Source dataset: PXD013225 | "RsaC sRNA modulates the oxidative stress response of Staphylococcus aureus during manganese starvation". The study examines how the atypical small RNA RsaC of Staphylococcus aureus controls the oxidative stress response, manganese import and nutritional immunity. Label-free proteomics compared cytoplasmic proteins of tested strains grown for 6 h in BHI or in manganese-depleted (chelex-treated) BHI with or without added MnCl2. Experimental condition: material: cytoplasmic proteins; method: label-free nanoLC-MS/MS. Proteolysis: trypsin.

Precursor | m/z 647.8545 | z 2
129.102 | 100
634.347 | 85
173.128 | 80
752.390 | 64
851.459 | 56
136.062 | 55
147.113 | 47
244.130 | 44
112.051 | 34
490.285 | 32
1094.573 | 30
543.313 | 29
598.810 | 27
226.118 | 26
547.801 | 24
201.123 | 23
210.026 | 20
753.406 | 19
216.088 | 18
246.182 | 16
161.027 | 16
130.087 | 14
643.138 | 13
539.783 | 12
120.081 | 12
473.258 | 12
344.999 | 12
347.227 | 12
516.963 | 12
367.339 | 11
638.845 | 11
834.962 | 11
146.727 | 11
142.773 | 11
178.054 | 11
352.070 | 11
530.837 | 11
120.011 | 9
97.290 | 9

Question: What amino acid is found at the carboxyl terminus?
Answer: Lysine, K.

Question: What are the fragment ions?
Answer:
y1-H2O: 129.102
y1-NH3: 130.087
y1: 147.113
a2: 173.128
b2: 201.123
int DK: 244.130
y2: 246.182
y3: 347.227
y8++: 490.285
b5: 543.313
y9++: 547.801
prec-H2O++: 638.845
y6: 752.390
y7: 851.459
y9: 1094.573

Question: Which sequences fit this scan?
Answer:
- SLDKVYNQTVK 99%